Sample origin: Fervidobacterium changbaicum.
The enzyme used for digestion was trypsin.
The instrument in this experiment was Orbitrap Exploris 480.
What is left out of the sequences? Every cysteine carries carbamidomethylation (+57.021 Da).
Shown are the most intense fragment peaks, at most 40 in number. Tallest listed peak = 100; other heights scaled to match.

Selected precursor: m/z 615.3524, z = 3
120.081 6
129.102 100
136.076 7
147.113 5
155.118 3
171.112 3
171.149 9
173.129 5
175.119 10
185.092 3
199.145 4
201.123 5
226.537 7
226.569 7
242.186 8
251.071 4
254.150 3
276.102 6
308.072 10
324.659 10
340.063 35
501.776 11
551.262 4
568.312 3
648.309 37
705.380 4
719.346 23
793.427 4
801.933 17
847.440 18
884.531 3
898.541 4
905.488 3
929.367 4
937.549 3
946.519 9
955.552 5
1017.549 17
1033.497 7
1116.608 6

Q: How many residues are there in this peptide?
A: The peptide has 18 residues.

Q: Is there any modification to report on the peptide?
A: No, none.

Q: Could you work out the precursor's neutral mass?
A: 1843.035 Da, calculated as (m/z − 1.00728) × 3.

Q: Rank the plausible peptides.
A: LKGTLNTVAVKAPGFGDR (0.99)

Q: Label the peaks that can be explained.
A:
m/z 120.081: F immonium
m/z 175.119: y1
m/z 242.186: b2
m/z 324.659: y6^2
m/z 551.262: y5
m/z 648.309: y6
m/z 719.346: y7
m/z 793.427: y16-NH3^2
m/z 801.933: y16^2
m/z 847.440: y8
m/z 898.541: b9
m/z 946.519: y9
m/z 1017.549: y10
m/z 1116.608: y11

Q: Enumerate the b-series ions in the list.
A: b2 and b9.

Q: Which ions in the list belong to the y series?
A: y1, y5, y6, y7, y8, y9, y10, y11 and y16.